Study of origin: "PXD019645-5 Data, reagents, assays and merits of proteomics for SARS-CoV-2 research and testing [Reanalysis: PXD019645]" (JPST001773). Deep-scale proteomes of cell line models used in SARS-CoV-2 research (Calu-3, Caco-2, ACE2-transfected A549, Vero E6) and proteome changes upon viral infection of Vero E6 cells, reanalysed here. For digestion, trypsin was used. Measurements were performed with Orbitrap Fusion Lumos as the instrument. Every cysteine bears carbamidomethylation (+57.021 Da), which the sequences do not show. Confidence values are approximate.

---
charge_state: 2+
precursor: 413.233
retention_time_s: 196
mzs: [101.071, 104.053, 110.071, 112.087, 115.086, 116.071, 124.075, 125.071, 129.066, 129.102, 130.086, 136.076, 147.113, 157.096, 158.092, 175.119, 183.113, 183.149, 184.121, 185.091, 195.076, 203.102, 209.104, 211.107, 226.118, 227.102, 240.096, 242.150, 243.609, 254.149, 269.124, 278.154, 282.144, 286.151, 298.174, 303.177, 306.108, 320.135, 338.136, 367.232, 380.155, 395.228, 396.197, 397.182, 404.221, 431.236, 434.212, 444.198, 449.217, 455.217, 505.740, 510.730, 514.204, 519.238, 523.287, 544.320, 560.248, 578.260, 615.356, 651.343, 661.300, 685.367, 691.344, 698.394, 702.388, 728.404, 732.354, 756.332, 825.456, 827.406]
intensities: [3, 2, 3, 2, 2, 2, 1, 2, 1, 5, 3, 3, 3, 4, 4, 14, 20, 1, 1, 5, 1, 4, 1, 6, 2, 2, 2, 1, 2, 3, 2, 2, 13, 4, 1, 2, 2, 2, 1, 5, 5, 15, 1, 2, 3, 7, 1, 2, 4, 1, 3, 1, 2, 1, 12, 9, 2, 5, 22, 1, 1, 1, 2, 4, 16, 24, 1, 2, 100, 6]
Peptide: SPPIQQR
Certainty: 0.70
Could also be: PSPIQQR (confidence 0.20)
These differ by one swap of neighbours.
Ions assigned for the first candidate: 825.456: precursor, 395.228: b4, 175.119: y1, 282.144: b3, 523.287: b5, 544.320: y4, 431.236: y3, 367.232: a4, 185.091: b2, 158.092: y1-NH3, 157.096: a2, 286.151: y2-NH3, 101.071: imm Q, 254.149: a3, 303.177: y2, 112.087: imm R-NH3, 651.343: b6